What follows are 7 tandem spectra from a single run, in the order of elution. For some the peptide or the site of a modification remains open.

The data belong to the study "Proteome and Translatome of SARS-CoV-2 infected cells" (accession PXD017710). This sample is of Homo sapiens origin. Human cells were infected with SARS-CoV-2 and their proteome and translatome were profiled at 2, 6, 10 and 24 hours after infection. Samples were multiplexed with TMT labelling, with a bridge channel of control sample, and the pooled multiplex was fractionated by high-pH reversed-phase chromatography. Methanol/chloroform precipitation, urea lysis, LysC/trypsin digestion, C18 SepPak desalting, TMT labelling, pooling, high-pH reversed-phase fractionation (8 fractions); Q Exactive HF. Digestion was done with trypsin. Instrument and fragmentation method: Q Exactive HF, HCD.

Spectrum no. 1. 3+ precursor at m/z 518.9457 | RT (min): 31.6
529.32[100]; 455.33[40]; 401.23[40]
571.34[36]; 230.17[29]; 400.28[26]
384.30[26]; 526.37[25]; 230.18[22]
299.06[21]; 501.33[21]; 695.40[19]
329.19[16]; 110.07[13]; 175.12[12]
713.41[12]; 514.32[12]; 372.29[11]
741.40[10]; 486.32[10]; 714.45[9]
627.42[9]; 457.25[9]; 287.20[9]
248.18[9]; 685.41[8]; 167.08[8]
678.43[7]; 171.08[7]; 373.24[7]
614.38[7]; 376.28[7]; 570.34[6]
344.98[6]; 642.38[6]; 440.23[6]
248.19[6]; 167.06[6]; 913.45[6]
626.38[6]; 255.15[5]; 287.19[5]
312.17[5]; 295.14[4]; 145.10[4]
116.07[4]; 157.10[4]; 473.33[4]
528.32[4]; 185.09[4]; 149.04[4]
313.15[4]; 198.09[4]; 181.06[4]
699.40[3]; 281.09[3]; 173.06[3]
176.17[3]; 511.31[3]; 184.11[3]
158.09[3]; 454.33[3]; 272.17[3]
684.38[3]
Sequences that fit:
#1 (+229.16)-GNLGAGN(+0.98)GNLQGPR - 99%
PTMs: a TMT 6/10/11-plex tag on the N-terminus and deamidation on N7
Elemental formula: C61[13C]4H108N21[15N]O22
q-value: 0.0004
Source protein: Matrin-3 (MATR3, P43243)
Stretches of unproven order: none
Identified fragments: {"158.09": "y1-NH3+", "175.12": "y1+", "230.17": "whole tag", "255.15": "y2-NH3+", "272.17": "y2+", "287.19": "b1+", "312.17": "y3-NH3+", "329.19": "y3+", "373.24": "a2+", "401.23": "b2+", "440.23": "y4-NH3+", "457.25": "y4+", "486.32": "a3+", "514.32": "b3+", "570.34": "y5+", "571.34": "b4+", "614.38": "a5+", "642.38": "b5+", "684.38": "y6+", "699.40": "b6+", "741.40": "y7+", "913.45": "y9+"}

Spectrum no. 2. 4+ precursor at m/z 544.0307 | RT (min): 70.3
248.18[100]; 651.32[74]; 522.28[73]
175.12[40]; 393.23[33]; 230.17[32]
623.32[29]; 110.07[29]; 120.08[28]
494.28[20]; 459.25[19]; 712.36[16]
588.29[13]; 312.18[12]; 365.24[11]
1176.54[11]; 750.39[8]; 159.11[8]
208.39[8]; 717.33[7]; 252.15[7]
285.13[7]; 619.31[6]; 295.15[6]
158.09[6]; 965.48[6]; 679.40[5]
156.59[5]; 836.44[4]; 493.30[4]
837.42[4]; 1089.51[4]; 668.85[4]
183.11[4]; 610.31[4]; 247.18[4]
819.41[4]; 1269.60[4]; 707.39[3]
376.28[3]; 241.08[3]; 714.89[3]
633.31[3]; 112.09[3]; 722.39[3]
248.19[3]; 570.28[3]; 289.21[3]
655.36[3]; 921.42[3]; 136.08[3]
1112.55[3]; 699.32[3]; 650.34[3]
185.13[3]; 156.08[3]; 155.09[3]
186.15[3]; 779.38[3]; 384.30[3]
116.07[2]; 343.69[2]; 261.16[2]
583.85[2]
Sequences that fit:
#1 (+229.16)-ARYEEVSVSGFEEFHR with an M+2 precursor - 75%
Identified fragments: {"110.07": "immonium H", "112.09": "immonium R-NH3", "120.08": "immonium F", "136.08": "immonium Y", "156.59": "y2++", "158.09": "y1-NH3+", "175.12": "y1+", "230.17": "whole tag", "295.15": "y2-NH3+", "312.18": "y2+", "459.25": "y3+", "570.28": "y4-H2O+", "588.29": "y4+", "699.32": "y5-H2O+", "717.33": "y5+", "921.42": "y7+", "1089.51": "y9-H2O+", "1176.54": "y10-H2O+"}

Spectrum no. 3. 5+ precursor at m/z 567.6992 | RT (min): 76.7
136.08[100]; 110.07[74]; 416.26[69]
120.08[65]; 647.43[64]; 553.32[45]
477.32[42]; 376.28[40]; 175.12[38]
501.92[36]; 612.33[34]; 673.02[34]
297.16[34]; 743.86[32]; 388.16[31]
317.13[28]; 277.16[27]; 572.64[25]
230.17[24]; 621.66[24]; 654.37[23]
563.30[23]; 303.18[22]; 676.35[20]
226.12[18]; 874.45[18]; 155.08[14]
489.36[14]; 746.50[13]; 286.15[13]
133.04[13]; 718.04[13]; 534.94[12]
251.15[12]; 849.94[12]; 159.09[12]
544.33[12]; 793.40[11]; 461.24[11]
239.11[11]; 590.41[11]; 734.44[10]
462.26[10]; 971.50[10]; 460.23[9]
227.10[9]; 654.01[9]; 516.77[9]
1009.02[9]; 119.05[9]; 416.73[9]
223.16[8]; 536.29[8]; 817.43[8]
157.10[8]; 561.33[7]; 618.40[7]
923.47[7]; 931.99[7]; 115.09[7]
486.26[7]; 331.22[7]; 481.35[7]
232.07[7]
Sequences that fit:
#1 (+229.16)-TMVDRAEAERDVLFPGYTHLQR with an M+1 precursor - 99%
PTMs: a TMT 6/10/11-plex tag on the N-terminus
Elemental formula: C121[13C]4H198N35[15N]O37S
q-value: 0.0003
Source protein: Argininosuccinate lyase (ASL, P04424)
Stretches of unproven order: A6-E7, A8-D11
Identified fragments: {"110.07": "immonium H", "120.08": "immonium F", "136.08": "immonium Y", "155.08": "internal-PG", "175.12": "y1+", "223.16": "internal-HL-CO", "230.17": "whole tag", "239.11": "internal-TH", "251.15": "internal-HL", "277.16": "y4++", "286.15": "y2-NH3+", "303.18": "y2+", "331.22": "b1+", "416.26": "y3+", "416.73": "b5++", "462.26": "b2+", "486.26": "y8++", "501.92": "b11+++", "516.77": "b7++", "534.94": "b12+++", "536.29": "y4-NH3+", "553.32": "y4+", "561.33": "b3+", "572.64": "b13+++", "621.66": "b14+++", "654.01": "b15+++", "654.37": "y5+", "673.02": "b16+++", "676.35": "b4+", "743.86": "b11-NH3++", "793.40": "b12-NH3++", "817.43": "y6+", "849.94": "b13-NH3++", "874.45": "y7+", "923.47": "b14-NH3++", "931.99": "b14++", "971.50": "y8+", "1009.02": "b16++"}

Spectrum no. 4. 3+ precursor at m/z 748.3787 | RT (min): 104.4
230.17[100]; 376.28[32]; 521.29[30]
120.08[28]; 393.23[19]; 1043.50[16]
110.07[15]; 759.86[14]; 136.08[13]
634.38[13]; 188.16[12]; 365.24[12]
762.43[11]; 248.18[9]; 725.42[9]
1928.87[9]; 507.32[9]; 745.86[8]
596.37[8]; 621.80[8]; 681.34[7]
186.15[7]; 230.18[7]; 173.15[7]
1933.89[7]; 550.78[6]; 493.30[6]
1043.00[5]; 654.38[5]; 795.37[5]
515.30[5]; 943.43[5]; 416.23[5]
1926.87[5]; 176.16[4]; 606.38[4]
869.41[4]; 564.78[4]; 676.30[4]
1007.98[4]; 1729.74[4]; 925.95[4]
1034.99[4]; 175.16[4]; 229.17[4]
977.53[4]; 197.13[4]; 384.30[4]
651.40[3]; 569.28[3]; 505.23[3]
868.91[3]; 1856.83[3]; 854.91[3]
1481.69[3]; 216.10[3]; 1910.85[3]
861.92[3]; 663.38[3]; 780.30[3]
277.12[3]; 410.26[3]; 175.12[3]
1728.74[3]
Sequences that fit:
#1 (+229.16)-YQLQSQENFEAFMK(+229.16) and a sodium ion in place of a proton (+21.982 Da), position not fixed by the fragments - 90%
Source protein: Fatty acid-binding protein, liver (FABP1, P07148)
Identified fragments: {"120.08": "immonium F", "136.08": "immonium Y", "230.17": "whole tag", "365.24": "a1+", "376.28": "y1+", "393.23": "b1+", "493.30": "a2+", "507.32": "y2+", "521.29": "b2+", "606.38": "a3+", "634.38": "b3+", "654.38": "y3+", "725.42": "y4+", "762.43": "b4+", "861.92": "y12++", "925.95": "y13++", "977.53": "b6+", "1481.69": "y10+"}

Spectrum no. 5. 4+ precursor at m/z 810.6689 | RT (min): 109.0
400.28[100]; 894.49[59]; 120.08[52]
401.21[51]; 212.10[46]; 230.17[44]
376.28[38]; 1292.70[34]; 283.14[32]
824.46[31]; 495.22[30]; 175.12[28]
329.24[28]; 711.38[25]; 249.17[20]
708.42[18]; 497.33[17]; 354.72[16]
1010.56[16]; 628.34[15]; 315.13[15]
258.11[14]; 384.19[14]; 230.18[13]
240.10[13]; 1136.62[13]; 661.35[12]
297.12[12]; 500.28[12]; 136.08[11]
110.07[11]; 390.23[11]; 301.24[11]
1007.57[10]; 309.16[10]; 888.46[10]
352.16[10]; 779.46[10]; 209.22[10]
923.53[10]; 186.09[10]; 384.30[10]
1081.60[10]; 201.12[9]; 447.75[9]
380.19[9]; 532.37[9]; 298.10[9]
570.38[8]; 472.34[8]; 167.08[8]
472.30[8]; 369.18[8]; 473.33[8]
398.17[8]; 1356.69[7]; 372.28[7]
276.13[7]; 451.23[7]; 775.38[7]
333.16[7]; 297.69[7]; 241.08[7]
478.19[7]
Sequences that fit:
#1 (+229.16)-VAPPNADLEQGFQEGVPNASVIM(+15.99)QVPER with an M+2 precursor - 99%
PTMs: a TMT 6/10/11-plex tag on the N-terminus and oxidation on M23
Elemental formula: C138[13C]4H226N37[15N]O46S
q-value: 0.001
Source protein: Mitochondrial fission factor (MFF, Q9GZY8)
Stretches of unproven order: P4-N5, Q10-V16, P17-V21, P26-E27
Identified fragments: {"120.08": "immonium F", "175.12": "y1+", "186.09": "internal-NA", "212.10": "internal-PN", "230.17": "whole tag", "240.10": "internal-EQ-H2O", "258.11": "internal-EQ", "276.13": "internal-FQ", "283.14": "internal-PNA", "297.12": "internal-EQG-H2O", "301.24": "a1+", "309.16": "internal-PPN", "315.13": "internal-EQG", "329.24": "b1+", "333.16": "internal-QGF", "372.28": "a2+", "380.19": "internal-APPN", "384.19": "y3-NH3+", "398.17": "internal-PNAD", "400.28": "b2+", "401.21": "y3+", "495.22": "internal-PPNAD", "497.33": "b3+", "500.28": "y4+", "628.34": "y5+", "708.42": "b5+", "711.38": "y6-CH4SO+", "775.38": "y6+", "779.46": "b6+", "824.46": "y7-CH4SO+", "888.46": "y7+", "894.49": "b7+", "923.53": "y8-CH4SO+", "1007.57": "b8+", "1010.56": "y9-CH4SO+", "1081.60": "y10-CH4SO+", "1136.62": "b9+", "1292.70": "y12-CH4SO+", "1356.69": "y12+"}

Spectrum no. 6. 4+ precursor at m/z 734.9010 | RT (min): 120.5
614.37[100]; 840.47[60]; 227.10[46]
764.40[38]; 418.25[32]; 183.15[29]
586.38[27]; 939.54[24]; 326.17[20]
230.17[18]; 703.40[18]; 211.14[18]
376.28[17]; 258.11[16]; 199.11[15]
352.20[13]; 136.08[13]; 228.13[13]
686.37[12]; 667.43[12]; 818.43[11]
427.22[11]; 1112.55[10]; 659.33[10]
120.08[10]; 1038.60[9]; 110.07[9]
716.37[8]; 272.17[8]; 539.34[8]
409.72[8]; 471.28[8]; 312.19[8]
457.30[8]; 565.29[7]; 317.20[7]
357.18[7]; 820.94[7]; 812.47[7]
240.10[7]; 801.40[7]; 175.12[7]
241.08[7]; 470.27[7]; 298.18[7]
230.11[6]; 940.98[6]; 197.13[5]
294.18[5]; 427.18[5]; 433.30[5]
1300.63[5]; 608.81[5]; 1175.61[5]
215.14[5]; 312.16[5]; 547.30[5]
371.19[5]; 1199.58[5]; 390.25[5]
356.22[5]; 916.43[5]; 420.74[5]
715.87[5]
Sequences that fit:
#1 (+229.16)-STPVPEVVQELPLTSPVDDFRQPR with an M+1 precursor - 99%
PTMs: a TMT 6/10/11-plex tag on the N-terminus
Elemental formula: C128[13C]4H212N33[15N]O41
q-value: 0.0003
Source protein: Occludin (OCLN, Q16625)
Stretches of unproven order: P3-V4, P5-E6, Q9-E10, P16-D18, F20-Q22
Identified fragments: {"120.08": "immonium F", "175.12": "y1+", "183.15": "internal-LP-CO", "197.13": "internal-PV", "199.11": "internal-TP", "211.14": "internal-LP", "215.14": "internal-LT", "227.10": "internal-PE", "228.13": "internal-VQ", "230.11": "internal-QE-CO", "230.17": "whole tag", "240.10": "internal-QE-H2O", "258.11": "internal-QE", "272.17": "y2+", "294.18": "internal-PVP", "298.18": "internal-TPV", "312.16": "internal-PVD", "312.19": "internal-PLT", "317.20": "b1+", "326.17": "internal-VPE", "352.20": "y5++", "357.18": "internal-VQE", "371.19": "internal-QEL", "390.25": "a2+", "409.72": "y6++", "418.25": "b2+", "427.18": "internal-PVDD", "565.29": "y9++", "586.38": "a4+", "608.81": "y10++", "614.37": "b4+", "659.33": "y11++", "686.37": "y5-NH3+", "703.40": "y5+", "715.87": "y12++", "716.37": "y12++ isotope", "764.40": "y13++", "801.40": "y6-NH3+", "812.47": "a6+", "818.43": "y6+", "820.94": "y14++", "840.47": "b6+", "916.43": "y7-NH3+", "939.54": "b7+", "940.98": "y16-NH3++", "1038.60": "b8+", "1112.55": "y9-NH3+", "1199.58": "y10-NH3+", "1300.63": "y11-NH3+"}

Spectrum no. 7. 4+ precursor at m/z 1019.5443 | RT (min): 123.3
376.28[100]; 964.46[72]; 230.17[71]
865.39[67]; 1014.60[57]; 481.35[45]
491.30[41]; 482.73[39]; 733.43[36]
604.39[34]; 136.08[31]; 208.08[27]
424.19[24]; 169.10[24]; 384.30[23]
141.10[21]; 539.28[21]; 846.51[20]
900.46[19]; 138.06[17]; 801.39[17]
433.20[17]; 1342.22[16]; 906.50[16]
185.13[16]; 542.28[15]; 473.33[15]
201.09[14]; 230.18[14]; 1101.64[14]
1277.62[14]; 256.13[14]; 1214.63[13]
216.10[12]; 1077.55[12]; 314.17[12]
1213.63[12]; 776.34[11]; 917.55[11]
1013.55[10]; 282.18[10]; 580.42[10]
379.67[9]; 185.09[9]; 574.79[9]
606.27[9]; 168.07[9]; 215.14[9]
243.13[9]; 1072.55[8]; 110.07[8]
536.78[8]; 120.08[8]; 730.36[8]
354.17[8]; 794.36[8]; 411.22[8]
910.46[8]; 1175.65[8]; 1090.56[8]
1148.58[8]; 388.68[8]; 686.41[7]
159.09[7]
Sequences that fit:
#1 (+229.16)-NM(+15.99)DTSAVLAEIPAGPGREPVQTLYSQSPALELDK(+229.16) with an M+3 precursor - 90%
PTMs: a TMT 6/10/11-plex tag on the N-terminus, oxidation on M2 and a TMT 6/10/11-plex tag on K34
Elemental formula: C172[13C]8H293N43[15N]2O59S
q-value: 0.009
Source protein: Nuclear receptor-binding protein (NRBP1, Q9UHY1)
Stretches of unproven order: N1-D3, T4-S5, I11-Q26
Identified fragments: {"136.08": "immonium Y", "141.10": "internal-PA-CO", "169.10": "internal-PA", "185.09": "internal-SP", "185.13": "internal-LA", "201.09": "internal-AE", "215.14": "internal-TL", "216.10": "internal-SQ", "230.17": "whole tag", "243.13": "internal-EI", "256.13": "internal-SPA", "282.18": "internal-IPA", "314.17": "internal-LAE", "376.28": "y1+", "411.22": "internal-AEIP", "491.30": "y2+", "542.28": "b3-CH4SO+", "604.39": "y3+", "606.27": "b3+", "730.36": "b5-CH4SO+", "733.43": "y4+", "776.34": "b5-H2O+", "794.36": "b5+", "801.39": "b6-CH4SO+", "846.51": "y5+", "865.39": "b6+", "900.46": "b7-CH4SO+", "917.55": "y6+", "964.46": "b7+", "1013.55": "b8-CH4SO+", "1014.60": "y7+", "1077.55": "b8+", "1101.64": "y8+", "1148.58": "b9+", "1213.63": "b10-CH4SO+", "1214.63": "b10-CH4SO+ isotope", "1277.62": "b10+"}